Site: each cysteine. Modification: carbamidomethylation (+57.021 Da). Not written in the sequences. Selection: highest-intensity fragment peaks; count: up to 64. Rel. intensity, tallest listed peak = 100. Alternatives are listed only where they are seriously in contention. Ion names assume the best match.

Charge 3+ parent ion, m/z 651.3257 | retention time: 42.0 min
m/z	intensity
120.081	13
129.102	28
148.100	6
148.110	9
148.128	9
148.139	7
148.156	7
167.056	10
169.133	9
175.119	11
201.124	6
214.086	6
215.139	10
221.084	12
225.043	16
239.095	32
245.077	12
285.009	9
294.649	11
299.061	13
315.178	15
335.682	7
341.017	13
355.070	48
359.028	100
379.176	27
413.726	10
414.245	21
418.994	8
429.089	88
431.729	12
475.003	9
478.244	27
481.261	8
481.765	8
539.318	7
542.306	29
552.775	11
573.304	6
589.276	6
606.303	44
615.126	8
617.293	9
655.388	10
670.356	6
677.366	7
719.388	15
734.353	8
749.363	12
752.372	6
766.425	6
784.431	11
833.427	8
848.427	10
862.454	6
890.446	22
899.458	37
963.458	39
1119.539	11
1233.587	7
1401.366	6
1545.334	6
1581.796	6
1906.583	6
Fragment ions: imm(F) 120.08, a2 169.13, y1 175.12, y3-CH4SO 315.18, y3 379.18, y4-CH4SO 414.25, y4 478.24, b5 539.32, y5-CH4SO 542.31, b10++ 552.78, y5-NH3 589.28, y5 606.30, b11++ 617.29, y6-CH4SO 655.39, y6 719.39, internal PKDVFM[Oxidation] 734.35, y7-CH4SO 784.43, b7 833.43, y7 848.43, a8 862.45, b8 890.45, y8-CH4SO 899.46, y8 963.46, y10 1119.54, b11 1233.59
Top candidate: VPKDVFM[Oxidation]GVDELQVGM[Oxidation]R, probability 99%
PTMs: oxidation on M7 and oxidation on M16 | Calculated mass: 1950.9543 Da | Precursor error: +0.5 ppm | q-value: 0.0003 | Protein: FKBP-type peptidyl-prolyl cis-trans isomerase SlyD (slyD, P0A9L1) | Residues: 79-95 | Protein's organism: Escherichia coli | Order not fixed by the main ion series: V1-V5, F6-M7, G15-M16

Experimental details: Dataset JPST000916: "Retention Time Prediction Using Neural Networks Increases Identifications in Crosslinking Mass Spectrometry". Sample source (organism): Escherichia coli. Conditions of this sample: material: Fanconi anaemia monoubiquitin ligase complex; extract: SCX fractionation; fraction: SCX 25 to 28. For digestion, trypsin was used. Mass spectrometer used: Q Exactive.